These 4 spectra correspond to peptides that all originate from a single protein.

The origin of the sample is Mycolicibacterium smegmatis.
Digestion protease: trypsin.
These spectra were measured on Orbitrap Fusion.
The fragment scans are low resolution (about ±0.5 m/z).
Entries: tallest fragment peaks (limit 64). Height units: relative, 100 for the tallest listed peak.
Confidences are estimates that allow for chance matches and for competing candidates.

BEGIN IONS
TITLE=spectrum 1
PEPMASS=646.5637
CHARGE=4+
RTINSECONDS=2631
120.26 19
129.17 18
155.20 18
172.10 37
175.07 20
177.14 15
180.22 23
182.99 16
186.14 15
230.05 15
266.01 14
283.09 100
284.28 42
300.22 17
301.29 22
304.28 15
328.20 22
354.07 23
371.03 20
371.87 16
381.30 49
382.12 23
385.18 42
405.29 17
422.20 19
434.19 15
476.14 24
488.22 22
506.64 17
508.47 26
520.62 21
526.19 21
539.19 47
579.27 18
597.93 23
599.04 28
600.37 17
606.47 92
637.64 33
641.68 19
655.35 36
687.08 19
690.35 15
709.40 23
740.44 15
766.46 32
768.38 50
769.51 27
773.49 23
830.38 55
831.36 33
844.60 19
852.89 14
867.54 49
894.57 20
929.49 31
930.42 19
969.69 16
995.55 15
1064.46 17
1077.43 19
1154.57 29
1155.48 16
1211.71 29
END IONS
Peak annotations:
immonium F: 120.26
y1-18: 129.17
y5^2: 300.22
a3: 304.28
b6^2: 328.20
y3: 381.30
b7^2: 385.18
b8^2: 434.19
b5: 526.19
y12^2: 606.47
b6: 655.35
b13^2 or y20^3: 687.08
a7: 740.44
b7: 768.38
b7+i: 769.51
y7: 773.49
y8: 830.38
y8+i: 831.36
b8: 867.54
y9: 929.49
y9+i: 930.42
b11: 1154.57
b11+i: 1155.48
y12: 1211.71
Sequence: LM[+15.9949]AGHELVTEGFAPGQVGSSAM[+15.9949]PHK
Match probability: 99%

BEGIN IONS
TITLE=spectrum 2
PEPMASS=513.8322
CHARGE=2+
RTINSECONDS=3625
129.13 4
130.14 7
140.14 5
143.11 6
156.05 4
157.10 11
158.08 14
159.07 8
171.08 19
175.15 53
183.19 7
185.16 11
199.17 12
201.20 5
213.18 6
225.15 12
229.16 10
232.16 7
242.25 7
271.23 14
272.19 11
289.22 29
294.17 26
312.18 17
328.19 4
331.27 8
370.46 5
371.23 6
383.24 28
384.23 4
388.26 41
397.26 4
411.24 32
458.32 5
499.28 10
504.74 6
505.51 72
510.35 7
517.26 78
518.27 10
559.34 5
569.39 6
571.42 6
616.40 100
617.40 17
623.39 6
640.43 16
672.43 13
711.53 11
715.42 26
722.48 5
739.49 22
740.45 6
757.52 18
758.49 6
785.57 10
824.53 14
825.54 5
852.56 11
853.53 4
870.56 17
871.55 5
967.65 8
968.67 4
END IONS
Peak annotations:
a1: 129.13
y1-18: 157.10
y1-17: 158.08
immonium W: 159.07
y1: 175.15
a2: 242.25
y2-17: 271.23
y4: 458.32
b4: 569.39
y5: 571.42
b5-17: 623.39
b5: 640.43
a6: 711.53
b6-17: 722.48
b6: 739.49
y6: 757.52
y6+i: 758.49
a7: 824.53
b7: 852.56
y7: 870.56
y7+i: 871.55
Sequence: RLWLAVLR
Match probability: 99%

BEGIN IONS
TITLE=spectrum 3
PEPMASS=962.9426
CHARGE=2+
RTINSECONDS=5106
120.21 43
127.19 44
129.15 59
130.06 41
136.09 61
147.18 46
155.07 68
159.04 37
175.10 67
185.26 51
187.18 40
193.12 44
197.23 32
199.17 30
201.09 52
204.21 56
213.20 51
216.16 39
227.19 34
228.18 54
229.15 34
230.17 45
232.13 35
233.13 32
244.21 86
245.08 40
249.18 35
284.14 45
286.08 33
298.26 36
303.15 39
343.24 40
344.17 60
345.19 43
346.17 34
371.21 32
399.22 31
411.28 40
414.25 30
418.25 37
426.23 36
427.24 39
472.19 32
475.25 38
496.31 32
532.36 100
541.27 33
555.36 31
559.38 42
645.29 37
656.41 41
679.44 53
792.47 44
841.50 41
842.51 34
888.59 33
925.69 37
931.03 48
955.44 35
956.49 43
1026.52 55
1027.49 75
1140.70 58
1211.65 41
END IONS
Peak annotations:
immonium F: 120.21
a2: 127.19
y1-18: 129.15
y1: 147.18
b2: 155.07
y2: 204.21
b3: 286.08
y3: 303.15
b4: 343.24
y4: 418.25
b5-18: 426.23
y5: 475.25
y6: 532.36
y7: 679.44
y8: 792.47
Sequence: GPMGTAQDM[+15.9949]LDLFGGDVGK
Match probability: 98%

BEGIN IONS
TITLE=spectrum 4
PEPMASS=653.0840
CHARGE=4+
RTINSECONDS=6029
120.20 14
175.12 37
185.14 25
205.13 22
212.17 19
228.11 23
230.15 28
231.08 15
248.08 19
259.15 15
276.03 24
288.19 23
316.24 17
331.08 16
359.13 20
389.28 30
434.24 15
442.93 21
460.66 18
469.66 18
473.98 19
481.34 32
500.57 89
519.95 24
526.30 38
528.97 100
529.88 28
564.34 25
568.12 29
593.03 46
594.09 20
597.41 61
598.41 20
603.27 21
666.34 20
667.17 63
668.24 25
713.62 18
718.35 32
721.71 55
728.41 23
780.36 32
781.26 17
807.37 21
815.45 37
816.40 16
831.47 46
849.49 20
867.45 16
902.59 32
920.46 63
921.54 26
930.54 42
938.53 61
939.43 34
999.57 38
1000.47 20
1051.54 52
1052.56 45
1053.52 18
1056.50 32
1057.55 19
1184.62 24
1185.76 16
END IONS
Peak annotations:
immonium F: 120.20
y1: 175.12
y2: 288.19
b3: 316.24
y3: 389.28
b8^2: 434.24
b9^2: 469.66
y4: 526.30
y10^2: 528.97
y11^2: 564.34
b5: 568.12
y12^2: 593.03
y5: 597.41
y5+i: 598.41
y13^2: 666.34
b6: 667.17
b6+i: 668.24
b13^2: 713.62
y6: 728.41
b7: 780.36
b7+i: 781.26
y7: 815.45
y7+i: 816.40
b8-18: 849.49
b8: 867.45
y8: 902.59
b9-18: 920.46
b9-18+i: 921.54
b9: 938.53
b9+i: 939.43
y9: 999.57
y9+i: 1000.47
b10: 1051.54
y10: 1056.50
y10+i: 1057.55
y12: 1184.62
y12+i: 1185.76
Sequence: SLDHDVLSALVQFGAGPSSMAHTIR
Match probability: 99%

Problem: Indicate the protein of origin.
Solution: Adenylosuccinate lyase (purB, A0R4I6).

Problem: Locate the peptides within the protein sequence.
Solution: RLWLAVLR (33-40), GPMGTAQDMLDLFGGDVGK (190-208), SLDHDVLSALVQFGAGPSSMAHTIR (236-260), LMAGHELVTEGFAPGQVGSSAMPHK (261-285).

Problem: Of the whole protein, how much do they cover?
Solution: 77 of 474 amino acid residues (16%).